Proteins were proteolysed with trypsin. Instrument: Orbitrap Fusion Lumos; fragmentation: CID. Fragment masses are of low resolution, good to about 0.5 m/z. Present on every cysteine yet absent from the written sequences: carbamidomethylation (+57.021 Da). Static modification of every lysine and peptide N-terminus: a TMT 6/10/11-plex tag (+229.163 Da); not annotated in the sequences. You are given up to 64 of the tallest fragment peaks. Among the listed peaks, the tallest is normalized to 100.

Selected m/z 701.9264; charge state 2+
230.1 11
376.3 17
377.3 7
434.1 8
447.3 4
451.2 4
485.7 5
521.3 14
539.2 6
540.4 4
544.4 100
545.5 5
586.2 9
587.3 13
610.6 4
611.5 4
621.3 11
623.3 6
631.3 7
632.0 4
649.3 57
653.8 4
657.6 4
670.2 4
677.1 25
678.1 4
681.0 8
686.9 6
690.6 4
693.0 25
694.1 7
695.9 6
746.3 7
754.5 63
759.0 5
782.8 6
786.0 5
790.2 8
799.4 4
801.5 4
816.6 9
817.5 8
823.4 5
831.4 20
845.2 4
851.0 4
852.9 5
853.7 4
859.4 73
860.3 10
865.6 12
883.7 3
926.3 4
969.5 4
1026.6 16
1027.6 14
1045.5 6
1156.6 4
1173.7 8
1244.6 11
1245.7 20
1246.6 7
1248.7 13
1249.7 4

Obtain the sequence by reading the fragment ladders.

From precursor m/z 701.9264 and charge 2+, the neutral mass comes to 1401.838 Da.

In the y series, reading runs from the C-terminus and begins at water plus a proton (19.018):
y1 376.3: +357.3 = K(+229.16)
y2 447.3: +71.0 = A
y3 544.4: +97.1 = P
y4 657.6: +113.2 = L/I
y5 754.5: +96.9 = P
y7 969.5: +215.0 = maybe N + T, or Q + S; order not shown
y8 1026.6: +57.1 = G
Step from the last y ion to MH+: 376.2 = F with the terminal +229.16

b series from the N-terminal end, starting value H+ (1.007):
b1 377.3: +376.3 = F with the terminal +229.16
b3 521.3: +144.0 = maybe G + S; order not shown
b4 649.3: +128.0 = Q
b5 746.3: +97.0 = P
b6 859.4: +113.1 = L/I
Between the last b ion and the whole peptide (MH+ - H2O): 525.4 = a stretch of undetermined residues

Between the cleavages of b 521.3 and y 969.5, by the precursor mass: 86.9 = S

Peptide: FGSQPIPAK | calculated mass: 1401.839 Da. Note that the steps do not separate L from I.

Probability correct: 99%
Ion assignments: y1 376.3, b1 377.3, y2 447.3, b3 521.3, y3 544.4, y3 13C 545.5, a4 621.3, b4-H2O 631.3, b4 649.3, y4 657.6, parent-H2O^2+ 693.0, b5 746.3, y5 754.5, a6 831.4, b6 859.4, b6 13C 860.3, y6-NH3 865.6, y7 969.5, y8 1026.6